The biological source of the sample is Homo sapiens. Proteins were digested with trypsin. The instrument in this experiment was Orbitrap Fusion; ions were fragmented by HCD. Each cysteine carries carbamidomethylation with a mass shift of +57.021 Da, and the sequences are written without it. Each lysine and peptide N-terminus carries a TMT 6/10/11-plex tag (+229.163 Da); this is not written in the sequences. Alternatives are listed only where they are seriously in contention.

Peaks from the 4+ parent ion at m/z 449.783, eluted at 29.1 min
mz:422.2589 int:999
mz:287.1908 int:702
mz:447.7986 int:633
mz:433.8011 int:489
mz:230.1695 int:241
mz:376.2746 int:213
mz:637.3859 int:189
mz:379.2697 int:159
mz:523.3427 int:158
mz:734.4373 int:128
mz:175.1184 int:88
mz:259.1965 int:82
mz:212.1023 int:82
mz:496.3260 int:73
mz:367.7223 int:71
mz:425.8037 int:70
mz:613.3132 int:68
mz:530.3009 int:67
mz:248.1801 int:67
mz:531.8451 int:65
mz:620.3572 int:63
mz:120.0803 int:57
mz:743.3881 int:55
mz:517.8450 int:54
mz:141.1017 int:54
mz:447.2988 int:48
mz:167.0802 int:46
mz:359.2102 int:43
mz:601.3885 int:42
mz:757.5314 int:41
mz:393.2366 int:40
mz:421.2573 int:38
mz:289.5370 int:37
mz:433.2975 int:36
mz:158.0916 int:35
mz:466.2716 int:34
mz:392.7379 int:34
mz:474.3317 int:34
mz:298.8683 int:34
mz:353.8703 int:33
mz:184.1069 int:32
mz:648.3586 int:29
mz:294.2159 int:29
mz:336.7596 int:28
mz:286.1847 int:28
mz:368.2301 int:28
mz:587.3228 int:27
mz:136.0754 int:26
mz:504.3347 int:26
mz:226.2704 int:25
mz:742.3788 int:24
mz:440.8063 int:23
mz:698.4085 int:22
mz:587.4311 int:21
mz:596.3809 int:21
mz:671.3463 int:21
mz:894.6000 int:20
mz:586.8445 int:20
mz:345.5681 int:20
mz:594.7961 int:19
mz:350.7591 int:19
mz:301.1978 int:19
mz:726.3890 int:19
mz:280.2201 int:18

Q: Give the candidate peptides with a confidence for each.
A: KIGHPAPNFK
Confidence: 0.99

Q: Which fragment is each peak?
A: 447.7986 is b4++ | 230.1695 is whole tag | 376.2746 is y1 | 637.3859 is y3 | 379.2697 is b3++ | 523.3427 is y2 | 734.4373 is y4 | 496.3260 is b5++ | 367.7223 is y4++ | 531.8451 is b6++ | 620.3572 is y3-NH3 | 120.0803 is imm(F) | 359.2102 is y4-NH3++ | 757.5314 is b3 | 298.8683 is b4+++ | 294.2159 is b1++ | 587.4311 is b1 | 350.7591 is b2++

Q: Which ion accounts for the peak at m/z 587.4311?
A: m/z 587.4311: b1, the first residue (K), charge 1+.